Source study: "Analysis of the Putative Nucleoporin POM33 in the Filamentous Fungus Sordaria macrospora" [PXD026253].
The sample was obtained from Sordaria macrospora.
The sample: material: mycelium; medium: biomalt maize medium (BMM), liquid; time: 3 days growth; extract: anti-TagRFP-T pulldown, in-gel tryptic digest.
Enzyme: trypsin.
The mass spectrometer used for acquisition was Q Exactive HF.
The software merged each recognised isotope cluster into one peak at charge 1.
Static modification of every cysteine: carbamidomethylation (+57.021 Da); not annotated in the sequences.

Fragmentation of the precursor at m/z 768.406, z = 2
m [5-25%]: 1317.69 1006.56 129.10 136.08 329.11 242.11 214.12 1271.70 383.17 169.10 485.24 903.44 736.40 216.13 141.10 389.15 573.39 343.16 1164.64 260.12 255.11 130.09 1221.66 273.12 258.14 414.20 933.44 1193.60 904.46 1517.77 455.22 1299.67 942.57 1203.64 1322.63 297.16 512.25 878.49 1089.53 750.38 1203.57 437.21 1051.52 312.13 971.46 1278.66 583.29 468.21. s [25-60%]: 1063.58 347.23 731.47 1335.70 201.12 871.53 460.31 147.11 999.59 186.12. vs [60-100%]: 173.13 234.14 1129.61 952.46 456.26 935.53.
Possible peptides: {"SLGGGTGAGM[+15.9949]GTLLISK": "99%"}
Modifications: oxidation on M10
Elemental formula: C64H114N18O23S
Monoisotopic mass: 1534.8025 Da
Explained intensity: 57%
Observed mass: 1534.797 Da
Peak annotations:
- y1+ +K, 147.11
- y2+ +S, 234.14
- y3+ +I, 347.23
- y4+ +L, 460.31
- y5+ +L, 573.39
- y7+ +GT, 731.47
- y9+ +GM[+15.9949], 935.53
- y10+ +A, 1006.56
- y11+ +G, 1063.58
- y12+ +T, 1164.64
- y13+ +G, 1221.66
- y14+ +G, 1278.66
- y15+ +G, 1335.70
- b2+ +SL, 201.12
- b3+ +G, 258.14
- y1-H2O+, 129.10
- y1-NH3+, 130.09
- y2-H2O+, 216.13
- y9-CH4SO+, 871.53
- y11-CH4SO+, 999.59
- y13-H2O+, 1203.64
- y15-CH4SO+, 1271.70
- y15-H2O+, 1317.69
- b4-H2O+, 297.16
- b6-H2O+, 455.22
- b7-H2O+, 512.25
- b8-H2O+, 583.29
- a2+, 173.13
- int GGGT, 273.12